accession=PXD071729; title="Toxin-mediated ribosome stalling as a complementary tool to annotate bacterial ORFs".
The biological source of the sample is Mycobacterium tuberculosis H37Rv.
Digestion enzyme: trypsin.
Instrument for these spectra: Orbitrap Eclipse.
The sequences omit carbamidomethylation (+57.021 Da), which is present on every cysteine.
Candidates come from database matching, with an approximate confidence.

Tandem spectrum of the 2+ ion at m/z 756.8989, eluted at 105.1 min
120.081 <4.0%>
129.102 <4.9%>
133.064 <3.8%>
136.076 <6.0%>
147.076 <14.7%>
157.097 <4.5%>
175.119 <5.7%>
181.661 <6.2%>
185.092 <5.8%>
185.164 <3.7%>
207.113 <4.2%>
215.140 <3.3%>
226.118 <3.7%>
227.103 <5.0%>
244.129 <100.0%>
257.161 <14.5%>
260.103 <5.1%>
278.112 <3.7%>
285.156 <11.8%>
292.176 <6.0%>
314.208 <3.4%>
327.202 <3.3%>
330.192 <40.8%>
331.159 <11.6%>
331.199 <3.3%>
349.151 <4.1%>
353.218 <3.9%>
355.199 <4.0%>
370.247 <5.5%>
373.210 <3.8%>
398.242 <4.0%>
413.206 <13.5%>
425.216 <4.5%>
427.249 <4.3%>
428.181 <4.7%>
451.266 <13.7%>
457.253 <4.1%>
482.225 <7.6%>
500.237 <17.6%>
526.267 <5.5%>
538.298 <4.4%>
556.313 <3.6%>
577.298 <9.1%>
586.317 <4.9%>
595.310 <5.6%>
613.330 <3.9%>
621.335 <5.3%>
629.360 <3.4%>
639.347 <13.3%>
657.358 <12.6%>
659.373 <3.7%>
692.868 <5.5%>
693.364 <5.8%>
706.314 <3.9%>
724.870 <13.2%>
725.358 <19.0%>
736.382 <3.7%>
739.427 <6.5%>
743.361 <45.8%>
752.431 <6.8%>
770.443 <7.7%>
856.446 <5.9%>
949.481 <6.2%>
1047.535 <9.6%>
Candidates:
1) AGGVITSALPSLDSPQ 0.99
Modifications: none
Elemental formula: C65H109N17O24
Calculated mass: 1511.7831 Da
Error: +0.1 ppm
Backbone bonds with an ion: 8 of 15
Order not fixed by the main ion series: A1-V4, T6-S7, P10-D13
Interpreted peaks:
| m/z | ion |
|---|---|
| 244.129 | y2 |
| 743.361 | y7 |
| 725.358 | y7-H2O |
| 500.237 | internal PSLDS |
| 147.076 | y1 |
| 257.161 | a4 |
| 413.206 | internal PSLD |
| 639.347 | b8-H2O |
| 657.358 | b8 |
| 285.156 | b4 |
| 331.159 | y3 |
| 770.443 | b9 |
| 752.431 | b9-H2O |
| 856.446 | y8 |
| 185.092 | internal PS |
| 370.247 | a5 |
| 227.103 | y2-NH3 |
| 129.102 | internal GV-CO |
| 586.317 | b7 |
| 428.181 | y4-H2O |
| 157.097 | internal GV |
| 398.242 | b5 |
| 373.210 | internal ITSA |
| 226.118 | y2-H2O |
| 314.208 | internal VIT |
| 629.360 | a8 |
| 327.202 | internal GGVI |
| 215.140 | internal IT |